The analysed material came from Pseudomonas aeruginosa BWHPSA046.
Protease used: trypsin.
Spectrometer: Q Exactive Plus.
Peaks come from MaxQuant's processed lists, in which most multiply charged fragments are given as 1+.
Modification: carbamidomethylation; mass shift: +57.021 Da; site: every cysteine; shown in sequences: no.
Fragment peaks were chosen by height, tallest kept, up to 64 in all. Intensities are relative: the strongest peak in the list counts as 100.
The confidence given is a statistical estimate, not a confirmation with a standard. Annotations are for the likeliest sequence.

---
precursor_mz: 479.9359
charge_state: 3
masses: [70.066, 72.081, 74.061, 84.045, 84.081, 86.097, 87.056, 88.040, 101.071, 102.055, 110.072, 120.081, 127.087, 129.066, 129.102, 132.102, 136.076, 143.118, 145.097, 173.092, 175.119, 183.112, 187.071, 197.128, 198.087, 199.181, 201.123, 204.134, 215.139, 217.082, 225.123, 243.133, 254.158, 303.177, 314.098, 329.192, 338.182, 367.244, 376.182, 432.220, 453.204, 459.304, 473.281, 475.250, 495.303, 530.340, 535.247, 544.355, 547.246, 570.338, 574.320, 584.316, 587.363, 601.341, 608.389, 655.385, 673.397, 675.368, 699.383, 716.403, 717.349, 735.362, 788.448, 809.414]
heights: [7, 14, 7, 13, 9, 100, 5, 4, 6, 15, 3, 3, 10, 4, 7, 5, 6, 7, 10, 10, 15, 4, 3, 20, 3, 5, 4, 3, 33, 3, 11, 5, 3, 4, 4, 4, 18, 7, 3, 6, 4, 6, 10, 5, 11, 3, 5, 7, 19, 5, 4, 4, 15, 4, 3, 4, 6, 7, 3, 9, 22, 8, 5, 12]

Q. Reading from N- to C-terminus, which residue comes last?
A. Arginine [R].

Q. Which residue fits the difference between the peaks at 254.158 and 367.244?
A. The match is leucine or isoleucine (L/I): gap 113.086, residue mass 113.084.

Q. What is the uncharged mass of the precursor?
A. 1436.786 Da [(m/z − 1.00728) × 3].

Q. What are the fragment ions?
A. 86.097: Imm-L/I, 175.119: y1, 84.045: Imm-Q-17, 495.303: b4, 473.281: y4, 367.244: b3, 70.066: Imm-P, 101.071: Imm-Q, 87.056: Imm-N, 88.040: Imm-D, 584.316: y5-17, 601.341: y5, 608.389: b5, 254.158: b2

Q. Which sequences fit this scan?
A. RPLQLNDQGQLR
Posterior probability: 99%

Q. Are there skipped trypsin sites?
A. No, none.

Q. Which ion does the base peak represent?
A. m/z 86.097 is due to Imm-L/I, that is, the immonium ion of leucine or isoleucine.